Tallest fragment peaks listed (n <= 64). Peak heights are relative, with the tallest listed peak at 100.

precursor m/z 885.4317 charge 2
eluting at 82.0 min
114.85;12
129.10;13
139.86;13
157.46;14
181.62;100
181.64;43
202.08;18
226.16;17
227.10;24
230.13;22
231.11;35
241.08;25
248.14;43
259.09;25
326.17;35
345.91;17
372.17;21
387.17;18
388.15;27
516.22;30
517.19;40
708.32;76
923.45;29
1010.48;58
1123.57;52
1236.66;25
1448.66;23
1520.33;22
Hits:
#1 QFEEILSSKPEVNSY, 90%
PTMs: none
Chemical formula: C79H120N18O28
Monoisotopic mass: 1768.8519 Da
Matched intensity: 60%
Bonds covered: 5 of 14
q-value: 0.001
Precursor neutral mass: 1768.849 Da
Specificity: one end was not made by the enzyme
Peak labels: y6 = 708.32 | y8 = 923.45 | y9 = 1010.48 | y10 = 1123.57 | y11 = 1236.66 | b3-H2O = 387.17 | b3-NH3 = 388.15 | b4-H2O = 516.22 | b4-NH3 = 517.19 | a2 = 248.14 | internal NS = 202.08 | internal PE = 227.10 | internal EE-H2O = 241.08 | internal EE = 259.09 | internal PEV = 326.17

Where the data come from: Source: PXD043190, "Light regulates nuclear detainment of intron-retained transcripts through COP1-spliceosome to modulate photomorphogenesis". The origin of the sample is Arabidopsis thaliana. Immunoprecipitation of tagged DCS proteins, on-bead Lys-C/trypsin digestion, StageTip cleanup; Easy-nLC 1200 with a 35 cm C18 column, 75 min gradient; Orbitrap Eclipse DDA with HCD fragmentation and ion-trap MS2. The sample: genotype: DCS2 overexpression (YFP tag); treatment: immunoprecipitation bait DCS2 (YFP tag). The digesting enzyme was trypsin. Fragmentation was done with HCD.